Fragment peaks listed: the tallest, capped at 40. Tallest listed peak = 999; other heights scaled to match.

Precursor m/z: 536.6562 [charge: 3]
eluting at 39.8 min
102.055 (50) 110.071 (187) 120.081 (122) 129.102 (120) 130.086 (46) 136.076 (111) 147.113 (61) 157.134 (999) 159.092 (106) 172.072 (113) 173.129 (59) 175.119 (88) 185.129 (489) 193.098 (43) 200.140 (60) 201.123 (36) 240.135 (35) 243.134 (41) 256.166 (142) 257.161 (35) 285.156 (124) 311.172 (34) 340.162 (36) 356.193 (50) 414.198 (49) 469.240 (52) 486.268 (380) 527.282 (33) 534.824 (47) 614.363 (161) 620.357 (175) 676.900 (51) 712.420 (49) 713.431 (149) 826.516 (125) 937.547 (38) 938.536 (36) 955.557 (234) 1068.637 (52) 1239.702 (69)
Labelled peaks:
102.055: immonium E
129.102: y1-H2O
130.086: y1-NH3
147.113: y1
157.134: a2
172.072: int(GN)
185.129: b2
243.134: int(IE)
256.166: b3
257.161: y2-H2O
285.156: int(IGN)
340.162: int(PNQ)
356.193: int(AIGN)
414.198: int(GNIE)
469.240: y4-NH3
486.268: y4
534.824: y9^2
614.363: y5
620.357: y11^2
676.900: y12^2
712.420: y13^2
713.431: y6
826.516: y7
937.547: y8-H2O
938.536: y8-NH3
955.557: y8
1068.637: y9
1239.702: y11
Proposed sequence: ALAIGNIELVKPNQK
Confidence: high
Modified residues: none
Monoisotopic mass: 1606.9406 Da
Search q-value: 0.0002
Precursor neutral mass: 1606.947 Da
Specificity: one end was not made by the enzyme

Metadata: Protease for the digest: trypsin. Ion dissociation was performed by HCD.